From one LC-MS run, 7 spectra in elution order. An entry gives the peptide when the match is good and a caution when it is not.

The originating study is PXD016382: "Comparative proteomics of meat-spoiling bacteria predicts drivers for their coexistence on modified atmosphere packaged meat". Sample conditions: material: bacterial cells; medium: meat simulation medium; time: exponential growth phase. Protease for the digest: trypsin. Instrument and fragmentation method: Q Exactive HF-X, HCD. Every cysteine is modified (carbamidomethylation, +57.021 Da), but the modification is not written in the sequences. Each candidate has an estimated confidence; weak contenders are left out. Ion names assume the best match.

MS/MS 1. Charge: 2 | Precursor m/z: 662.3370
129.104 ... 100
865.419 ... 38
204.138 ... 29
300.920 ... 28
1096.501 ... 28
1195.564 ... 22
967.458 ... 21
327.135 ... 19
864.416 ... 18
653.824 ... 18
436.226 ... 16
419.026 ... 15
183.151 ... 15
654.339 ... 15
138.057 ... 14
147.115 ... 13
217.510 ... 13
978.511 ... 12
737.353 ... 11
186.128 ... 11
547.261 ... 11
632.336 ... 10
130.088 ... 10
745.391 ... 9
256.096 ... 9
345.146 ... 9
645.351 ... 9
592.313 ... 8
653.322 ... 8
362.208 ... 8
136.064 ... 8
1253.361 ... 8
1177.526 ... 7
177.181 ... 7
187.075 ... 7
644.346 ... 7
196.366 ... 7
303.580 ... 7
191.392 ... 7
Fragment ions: [(147.115, "y_1"), (204.138, "y_2"), (436.226, "y_4"), (737.353, "y_7"), (967.458, "y_9"), (1096.501, "y_10"), (1195.564, "y_11"), (129.104, "y_1-18"), (130.088, "y_1-17"), (186.128, "y_2-18"), (547.261, "y_5-18"), (653.322, "parent-18(2+)"), (653.824, "parent-17(2+)")]
Peptide: KVETQ(deam)TAETMGK
Assignment confidence: fairly confident
Close rivals: none
Elemental formula: C54H94N14O22S; Observed mass: 1322.659 Da

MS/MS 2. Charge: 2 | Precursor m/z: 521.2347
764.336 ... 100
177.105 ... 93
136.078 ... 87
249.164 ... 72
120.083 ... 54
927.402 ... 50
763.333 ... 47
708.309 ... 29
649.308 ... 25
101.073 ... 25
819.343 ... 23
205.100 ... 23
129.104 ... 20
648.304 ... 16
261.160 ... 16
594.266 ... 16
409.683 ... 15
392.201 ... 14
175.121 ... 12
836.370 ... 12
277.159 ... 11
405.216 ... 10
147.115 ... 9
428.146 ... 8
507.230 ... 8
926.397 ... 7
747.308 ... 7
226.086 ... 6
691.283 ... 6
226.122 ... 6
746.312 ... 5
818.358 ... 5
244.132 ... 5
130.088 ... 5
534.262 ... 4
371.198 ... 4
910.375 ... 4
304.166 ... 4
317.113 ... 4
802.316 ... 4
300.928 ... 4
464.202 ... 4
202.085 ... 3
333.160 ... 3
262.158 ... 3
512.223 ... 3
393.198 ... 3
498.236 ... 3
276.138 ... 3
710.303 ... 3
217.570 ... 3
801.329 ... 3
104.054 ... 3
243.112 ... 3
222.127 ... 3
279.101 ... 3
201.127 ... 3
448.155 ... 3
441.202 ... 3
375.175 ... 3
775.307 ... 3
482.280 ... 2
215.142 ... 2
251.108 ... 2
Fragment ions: [(147.115, "y_1"), (261.160, "y_2"), (392.201, "y_3"), (507.230, "y_4"), (594.266, "y_5"), (708.309, "y_6"), (836.370, "y_7"), (205.100, "b_2"), (333.160, "b_3"), (129.104, "y_1-18"), (130.088, "y_1-17"), (244.132, "y_2-17"), (375.175, "y_3-17"), (691.283, "y_6-17"), (818.358, "y_7-18"), (819.343, "y_7-17"), (409.683, "y_7-18(2+)"), (177.105, "a_2"), (512.223, "parent-17(2+)"), (317.113, "NSD internal"), (448.155, "NSDM internal"), (101.073, "imm Q"), (104.054, "imm M"), (120.083, "imm F")]
Peptide: GFQNSDMNK isolated at M+1
Assignment confidence: confident
Close rivals: none
Elemental formula: C42H65N13O16S; Observed mass: 1040.455 Da (M+1 peak)

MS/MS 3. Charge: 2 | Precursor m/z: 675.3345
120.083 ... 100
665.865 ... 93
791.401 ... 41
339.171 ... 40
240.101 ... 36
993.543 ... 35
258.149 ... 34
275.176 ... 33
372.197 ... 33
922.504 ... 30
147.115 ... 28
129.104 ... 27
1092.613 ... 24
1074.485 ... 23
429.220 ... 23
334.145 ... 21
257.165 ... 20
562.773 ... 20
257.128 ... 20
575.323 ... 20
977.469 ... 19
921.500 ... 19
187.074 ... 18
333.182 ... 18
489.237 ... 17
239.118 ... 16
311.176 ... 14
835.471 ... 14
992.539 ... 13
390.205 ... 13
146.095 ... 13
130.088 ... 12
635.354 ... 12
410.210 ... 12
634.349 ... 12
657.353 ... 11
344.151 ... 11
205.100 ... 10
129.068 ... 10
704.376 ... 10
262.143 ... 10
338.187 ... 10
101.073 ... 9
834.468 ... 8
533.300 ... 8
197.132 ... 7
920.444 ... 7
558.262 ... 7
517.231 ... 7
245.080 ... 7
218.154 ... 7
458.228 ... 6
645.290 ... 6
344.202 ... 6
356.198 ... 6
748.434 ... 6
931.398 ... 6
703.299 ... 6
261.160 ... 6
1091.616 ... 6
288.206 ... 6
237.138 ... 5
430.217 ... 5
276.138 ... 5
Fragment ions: [(147.115, "y_1"), (275.176, "y_2"), (390.205, "y_3"), (575.323, "y_5"), (791.401, "y_7"), (920.444, "y_8"), (977.469, "y_9"), (489.237, "y_9(2+)"), (430.217, "b_4"), (129.104, "y_1-18"), (130.088, "y_1-17"), (257.165, "y_2-18"), (258.149, "y_2-17"), (101.073, "a_1")]
Peptide: QLMGESEGKN(deam)QK
Assignment confidence: confident
Close rivals: none
Elemental formula: C54H92N16O22S; Observed mass: 1348.654 Da

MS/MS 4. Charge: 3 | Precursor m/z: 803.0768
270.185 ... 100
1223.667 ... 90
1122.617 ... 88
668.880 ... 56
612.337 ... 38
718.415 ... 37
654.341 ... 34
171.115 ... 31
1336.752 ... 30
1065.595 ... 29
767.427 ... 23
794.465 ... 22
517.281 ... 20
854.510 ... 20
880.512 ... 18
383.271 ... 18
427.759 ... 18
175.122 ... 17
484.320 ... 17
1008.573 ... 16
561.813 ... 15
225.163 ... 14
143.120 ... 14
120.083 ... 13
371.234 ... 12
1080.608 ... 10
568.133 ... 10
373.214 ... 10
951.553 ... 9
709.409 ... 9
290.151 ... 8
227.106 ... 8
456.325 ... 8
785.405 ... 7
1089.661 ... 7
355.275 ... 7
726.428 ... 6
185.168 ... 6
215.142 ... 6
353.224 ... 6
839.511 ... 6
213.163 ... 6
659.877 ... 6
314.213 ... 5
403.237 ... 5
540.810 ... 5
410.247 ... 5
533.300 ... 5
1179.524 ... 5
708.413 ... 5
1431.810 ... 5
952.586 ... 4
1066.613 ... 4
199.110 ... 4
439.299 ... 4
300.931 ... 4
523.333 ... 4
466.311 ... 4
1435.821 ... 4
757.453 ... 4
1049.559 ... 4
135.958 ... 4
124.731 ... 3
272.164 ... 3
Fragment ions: [(757.453, "y_7"), (854.510, "y_8"), (427.759, "y_8(2+)"), (1080.608, "y_10"), (540.810, "y_10(2+)"), (1179.524, "b_10"), (120.083, "imm F")]
Peptide: LFKDSNEDTEFPEPPSVDVIK isolated at M+1
Assignment confidence: tentative
Close rivals: none
Observed mass: 2406.209 Da (M+1 peak)

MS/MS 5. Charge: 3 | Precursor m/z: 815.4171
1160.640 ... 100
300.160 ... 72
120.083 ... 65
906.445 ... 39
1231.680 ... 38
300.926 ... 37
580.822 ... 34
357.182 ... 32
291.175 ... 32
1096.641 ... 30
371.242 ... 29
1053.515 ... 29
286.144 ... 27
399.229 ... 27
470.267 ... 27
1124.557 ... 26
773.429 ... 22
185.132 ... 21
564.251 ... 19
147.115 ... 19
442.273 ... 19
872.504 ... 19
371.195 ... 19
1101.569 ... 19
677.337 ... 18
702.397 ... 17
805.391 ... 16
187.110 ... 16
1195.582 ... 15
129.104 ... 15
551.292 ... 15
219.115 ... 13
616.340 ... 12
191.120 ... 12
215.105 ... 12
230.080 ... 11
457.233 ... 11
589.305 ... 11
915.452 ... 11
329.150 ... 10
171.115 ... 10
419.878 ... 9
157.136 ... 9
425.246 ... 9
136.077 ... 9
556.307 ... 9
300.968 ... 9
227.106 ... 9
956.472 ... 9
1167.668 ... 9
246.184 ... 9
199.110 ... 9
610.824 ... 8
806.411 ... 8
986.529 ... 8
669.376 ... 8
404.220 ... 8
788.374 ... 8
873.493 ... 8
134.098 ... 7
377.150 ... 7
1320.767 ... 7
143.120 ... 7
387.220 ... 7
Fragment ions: [(147.115, "y_1"), (404.220, "y_4"), (564.251, "y_5"), (677.337, "y_6"), (805.391, "y_7"), (906.445, "y_8"), (1053.515, "y_9"), (1124.557, "y_10"), (1195.582, "y_11"), (589.305, "b_5"), (702.397, "b_6"), (773.429, "b_7"), (387.220, "b_7(2+)"), (872.504, "b_8"), (986.529, "b_9"), (1101.569, "b_10"), (551.292, "b_10(2+)"), (129.104, "y_1-18"), (788.374, "y_7-17"), (329.150, "VND internal"), (377.150, "NDF internal"), (120.083, "imm F")]
Peptide: KM(ox)LAELAVNDFAAFTQLCDAAK isolated at M+1
Assignment confidence: confident
Close rivals: none
Elemental formula: C107H171N27O34S2; Observed mass: 2443.229 Da (M+1 peak)

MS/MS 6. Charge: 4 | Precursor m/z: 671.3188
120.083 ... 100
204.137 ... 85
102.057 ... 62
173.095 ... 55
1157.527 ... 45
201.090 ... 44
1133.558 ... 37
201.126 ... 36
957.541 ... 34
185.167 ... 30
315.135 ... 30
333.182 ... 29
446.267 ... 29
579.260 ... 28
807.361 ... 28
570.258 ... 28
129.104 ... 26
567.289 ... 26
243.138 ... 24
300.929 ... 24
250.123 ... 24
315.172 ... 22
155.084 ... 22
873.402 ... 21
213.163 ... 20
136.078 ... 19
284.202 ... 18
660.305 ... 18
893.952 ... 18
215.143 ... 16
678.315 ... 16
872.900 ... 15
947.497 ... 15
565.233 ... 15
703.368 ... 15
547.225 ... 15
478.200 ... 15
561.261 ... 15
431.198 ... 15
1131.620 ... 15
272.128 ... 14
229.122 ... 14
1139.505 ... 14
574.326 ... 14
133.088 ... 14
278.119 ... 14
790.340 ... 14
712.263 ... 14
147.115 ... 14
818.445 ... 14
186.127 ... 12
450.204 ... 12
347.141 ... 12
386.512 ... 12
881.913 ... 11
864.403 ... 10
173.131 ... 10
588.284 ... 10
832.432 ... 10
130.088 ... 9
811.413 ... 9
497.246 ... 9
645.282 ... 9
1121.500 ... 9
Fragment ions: [(147.115, "y_1"), (204.137, "y_2"), (333.182, "y_3"), (446.267, "y_4"), (574.326, "y_5"), (703.368, "y_6"), (1157.527, "y_10"), (579.260, "y_10(2+)"), (881.913, "y_16(2+)"), (201.090, "b_2"), (315.135, "b_3"), (478.200, "b_4"), (565.233, "b_5"), (678.315, "b_6"), (807.361, "b_7"), (129.104, "y_1-18"), (130.088, "y_1-17"), (186.127, "y_2-18"), (315.172, "y_3-18"), (1139.505, "y_10-18"), (570.258, "y_10-18(2+)"), (872.900, "y_16-18(2+)"), (873.402, "y_16-17(2+)"), (547.225, "b_5-18"), (660.305, "b_6-18"), (790.340, "b_7-17"), (173.095, "a_2"), (450.204, "a_4"), (155.084, "PG internal"), (173.131, "SL-28 internal"), (201.126, "SL internal"), (215.143, "LE-28 internal"), (243.138, "LE internal"), (250.123, "NY-28 internal"), (278.119, "NY internal"), (712.263, "PGFE(al)EQ internal"), (102.057, "imm E"), (120.083, "imm F"), (136.078, "imm Y")]
Peptide: AENYSLELGSNSFIPGFEEQLEGK, carrying an aluminium ion in place of three protons (+23.958 Da) at an undetermined site
Assignment confidence: fairly confident
Close rivals: none
Observed mass: 2681.246 Da

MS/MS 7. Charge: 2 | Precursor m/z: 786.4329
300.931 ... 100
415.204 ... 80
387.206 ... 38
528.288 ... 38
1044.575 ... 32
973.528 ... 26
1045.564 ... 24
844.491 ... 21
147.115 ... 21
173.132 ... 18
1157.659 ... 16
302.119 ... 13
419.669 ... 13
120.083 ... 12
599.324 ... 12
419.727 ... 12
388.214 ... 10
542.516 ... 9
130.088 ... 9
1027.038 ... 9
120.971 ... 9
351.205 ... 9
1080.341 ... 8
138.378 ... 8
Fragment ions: [(147.115, "y_1"), (844.491, "y_8"), (973.528, "y_9"), (1044.575, "y_10"), (1157.659, "y_11"), (302.119, "b_3"), (415.204, "b_4"), (528.288, "b_5"), (599.324, "b_6"), (130.088, "y_1-17"), (387.206, "a_4"), (120.083, "imm F")]
Peptide: FN(-nh3)GILAEGAEVIEVK
Assignment confidence: tentative
Close rivals: none
Observed mass: 1570.851 Da